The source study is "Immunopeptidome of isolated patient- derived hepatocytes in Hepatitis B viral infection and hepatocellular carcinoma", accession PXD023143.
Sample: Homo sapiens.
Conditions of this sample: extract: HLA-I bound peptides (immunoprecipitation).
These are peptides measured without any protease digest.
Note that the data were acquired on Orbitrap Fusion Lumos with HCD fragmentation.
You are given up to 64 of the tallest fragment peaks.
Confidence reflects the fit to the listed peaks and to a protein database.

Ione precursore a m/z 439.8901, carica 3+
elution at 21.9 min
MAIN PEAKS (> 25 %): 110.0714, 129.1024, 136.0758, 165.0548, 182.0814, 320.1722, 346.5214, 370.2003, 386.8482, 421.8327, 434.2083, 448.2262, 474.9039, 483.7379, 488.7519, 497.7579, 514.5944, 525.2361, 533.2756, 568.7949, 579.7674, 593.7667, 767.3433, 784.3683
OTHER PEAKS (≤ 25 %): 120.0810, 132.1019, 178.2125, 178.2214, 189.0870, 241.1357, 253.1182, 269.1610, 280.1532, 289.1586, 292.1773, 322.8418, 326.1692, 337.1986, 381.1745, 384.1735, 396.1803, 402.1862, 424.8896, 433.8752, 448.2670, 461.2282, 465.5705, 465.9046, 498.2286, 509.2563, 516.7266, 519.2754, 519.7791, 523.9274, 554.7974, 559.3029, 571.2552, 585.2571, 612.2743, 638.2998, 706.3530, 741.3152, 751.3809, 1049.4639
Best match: SQRHEEKVAAY
P(correct): 0.99
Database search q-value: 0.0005
Source protein: Myosin-9 (MYH9, P35579)
Residues: 1398-1408
Taxon: Homo sapiens
Precursor neutral mass: 1316.648 Da
Order taken from the database: S1-H4
Explained peaks: 110.0714 = immonium H, 136.0758 = immonium Y, 182.0814 = y1, 253.1182 = y2, 384.1735 = b6++, 448.2262 = b7++, 488.7519 = b8-H2O++, 497.7579 = b8++, 509.2563 = b4, 533.2756 = b9++, 568.7949 = b10++, 638.2998 = b5, 767.3433 = b6
Likely also present: RYKEENNDHL (3+, m/z 439.88): 132.1019 = y1, 269.1610 = y2, 320.1722 = b2, 448.2670 = b3, 498.2286 = y4, 612.2743 = y5, 706.3530 = b5, 741.3152 = y6, 1049.4639 = b8